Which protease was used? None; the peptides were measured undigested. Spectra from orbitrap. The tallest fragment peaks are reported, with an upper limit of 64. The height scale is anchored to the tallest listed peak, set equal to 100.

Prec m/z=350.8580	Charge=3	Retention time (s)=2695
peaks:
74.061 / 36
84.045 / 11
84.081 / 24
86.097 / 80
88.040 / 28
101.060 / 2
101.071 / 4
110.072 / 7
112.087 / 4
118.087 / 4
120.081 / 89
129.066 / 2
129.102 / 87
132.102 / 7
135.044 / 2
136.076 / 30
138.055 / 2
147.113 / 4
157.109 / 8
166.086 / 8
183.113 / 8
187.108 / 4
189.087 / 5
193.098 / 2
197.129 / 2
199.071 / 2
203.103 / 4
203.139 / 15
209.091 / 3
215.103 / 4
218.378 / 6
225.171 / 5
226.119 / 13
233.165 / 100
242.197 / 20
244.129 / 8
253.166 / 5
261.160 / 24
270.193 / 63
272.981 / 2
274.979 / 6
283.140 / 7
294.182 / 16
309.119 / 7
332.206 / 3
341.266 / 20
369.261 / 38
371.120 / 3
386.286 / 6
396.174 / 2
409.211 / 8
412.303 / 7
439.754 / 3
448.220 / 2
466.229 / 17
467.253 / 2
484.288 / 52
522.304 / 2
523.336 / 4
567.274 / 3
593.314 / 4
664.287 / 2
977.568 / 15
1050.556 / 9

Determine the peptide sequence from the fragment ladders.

The precursor's neutral mass is 1049.552 Da, given m/z 350.8580 and charge 3+.

y-ion series, C-terminus onward, starting at 19.018 (water plus a proton):
y1 166.086: +147.068 = F
y2 294.182: +128.096 = K
y3 409.211: +115.029 = D
y4 466.229: +57.018 = G
y5 567.274: +101.045 = T
Gap between the last y ion and the whole peptide (MH+): 483.29 = an unread stretch

Reading the b ions from the N-terminus, with a proton (1.007) as the start:
b2 270.193: +269.186 = a gap that may be L/I + R (this step gives no order)
b3 369.261: +99.068 = V
b4 484.288: +115.027 = D

Sequence with mass gaps: [269.186]VDTGDKF.

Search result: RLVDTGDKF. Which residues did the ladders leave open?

RL weighs 269.185, for the gap of 269.186.
Total: 1049.551 Da calculated, 1049.552 Da from the precursor.

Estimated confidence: almost certain, 99%
Explained peaks: Imm-F (120.081) | Imm-L/I (86.097) | b2 (270.193) | b4 (484.288) | b3 (369.261) | Imm-T (74.061) | Imm-D (88.040) | Imm-K-NH3 (84.081) | a3 (341.266) | a2 (242.197) | y4 (466.229) | y2 (294.182) | precursor (1050.556) | y1 (166.086) | y3 (409.211) | internal-DK (244.129) | b2-NH3 (253.166) | internal-VD-CO (187.108) | internal-VD (215.103) | Imm-R-NH3 (112.087) | y5 (567.274) | y4-H2O (448.220)